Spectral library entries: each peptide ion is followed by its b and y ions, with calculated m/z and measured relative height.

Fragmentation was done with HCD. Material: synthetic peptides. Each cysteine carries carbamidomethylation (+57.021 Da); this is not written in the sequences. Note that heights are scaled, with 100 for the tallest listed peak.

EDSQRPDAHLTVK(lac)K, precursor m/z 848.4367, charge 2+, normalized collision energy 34
[
147.113 31 (y1)
245.077 8 (b2)
332.109 14 (b3)
347.229 100 (y2)
446.297 21 (y3)
547.345 75 (y4)
660.429 45 (y5)
797.488 48 (y6)
868.525 16 (y7)
1149.528 9 (b10)
1250.576 14 (b11)
1349.644 6 (b12)
]

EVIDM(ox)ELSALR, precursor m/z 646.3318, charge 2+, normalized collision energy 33
[
175.119 36 (y1)
229.118 73 (b2)
288.203 11 (y2)
342.202 3 (b3)
359.240 19 (y3)
418.221 8 (y7 2+)
446.272 70 (y4)
457.229 2 (b4)
475.734 4 (y8 2+)
532.276 3 (y9 2+)
559.356 56 (y5)
688.399 59 (y6)
733.307 1 (b6)
835.434 34 (y7)
950.461 100 (y8)
1063.545 39 (y9)
]

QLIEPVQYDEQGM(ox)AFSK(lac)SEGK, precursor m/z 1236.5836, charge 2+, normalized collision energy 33
[
204.134 46 (y2)
242.150 100 (b2)
355.234 35 (b3)
420.209 79 (y4)
707.357 70 (y6)
854.425 42 (y7)
925.463 40 (y8)
1129.519 40 (y10)
1664.711 47 (y14)
]

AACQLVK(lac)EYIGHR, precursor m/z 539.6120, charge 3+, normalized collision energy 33
[
143.081 35 (b2)
156.593 2 (y2 2+)
175.119 77 (y1)
185.103 3 (y3 2+)
241.645 7 (y4 2+)
312.178 16 (y2)
323.177 8 (y5 2+)
369.199 96 (y3)
482.283 63 (y4)
487.756 33 (y7 2+)
537.291 20 (y8 2+)
593.833 13 (y9 2+)
645.347 81 (y5)
657.862 4 (y10 2+)
774.389 100 (y6)
974.505 99 (y7)
1073.574 51 (y8)
1186.658 28 (y9)
1314.716 4 (y10)
]

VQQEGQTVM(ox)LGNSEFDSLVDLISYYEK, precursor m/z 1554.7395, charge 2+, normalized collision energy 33
[
147.113 34 (y1)
228.134 27 (b2)
276.155 37 (y2)
356.193 31 (b3)
439.219 59 (y3)
602.282 42 (y4)
689.314 100 (y5)
802.398 26 (y6)
1030.509 46 (y8)
]

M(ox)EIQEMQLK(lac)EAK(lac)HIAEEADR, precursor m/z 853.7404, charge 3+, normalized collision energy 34
[
175.119 99 (y1)
277.085 91 (b2)
361.183 18 (y3)
390.169 96 (b3)
470.728 8 (y8 2+)
490.226 28 (y4)
518.228 8 (b4)
570.786 13 (y9 2+)
606.304 11 (y10 2+)
619.268 25 (y5)
647.271 12 (b5)
690.305 82 (y6)
770.884 30 (y12 2+)
803.389 57 (y7)
827.426 11 (y13 2+)
940.448 100 (y8)
956.975 23 (y15 2+)
1021.497 30 (y16 2+)
1085.526 24 (y17 2+)
1140.564 41 (y9)
1142.068 18 (y18 2+)
1211.601 56 (y10)
1340.644 69 (y11)
1540.760 37 (y12)
1653.844 20 (y13)
]